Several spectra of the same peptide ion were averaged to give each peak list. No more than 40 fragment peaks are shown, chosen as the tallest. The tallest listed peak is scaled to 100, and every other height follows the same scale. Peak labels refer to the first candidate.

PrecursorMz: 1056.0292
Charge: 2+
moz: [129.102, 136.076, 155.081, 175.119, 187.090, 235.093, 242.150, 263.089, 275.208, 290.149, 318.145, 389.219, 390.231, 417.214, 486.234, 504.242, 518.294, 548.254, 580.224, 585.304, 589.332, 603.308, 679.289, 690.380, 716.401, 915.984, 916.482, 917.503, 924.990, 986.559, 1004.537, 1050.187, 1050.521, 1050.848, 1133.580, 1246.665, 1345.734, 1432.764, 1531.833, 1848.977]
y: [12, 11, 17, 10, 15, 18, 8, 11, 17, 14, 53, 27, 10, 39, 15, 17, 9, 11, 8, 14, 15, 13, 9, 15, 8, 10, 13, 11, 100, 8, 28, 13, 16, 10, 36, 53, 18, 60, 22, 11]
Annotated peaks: y1-H2O 129.102; imm. Y 136.076; internal PG 155.081; a2 235.093; b2 263.089; y2 275.208; internal PGY 318.145; y3 390.231; internal PGYV 417.214; internal PGYVS 504.242; y4 518.294; b5 580.224; y5 589.332; internal PGYVSV 603.308; b6 679.289; y6 690.380; y17-H2O(2+) 915.984; y17-NH3(2+) 916.482; y8 917.503; y17(2+) 924.990; y9 1004.537; y10 1133.580; y11 1246.665; y12 1345.734; y13 1432.764; y14 1531.833; y17 1848.977
Best hit: MMPGYVSVLESNLTAQDKK, probability 0.99
Modified residues: none; Formula: C91H151N23O30S2; Residues the ladder does not order: P3-Y5, N12-L13

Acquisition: Derived from Escherichia coli. Spectra were acquired by HCD fragmentation.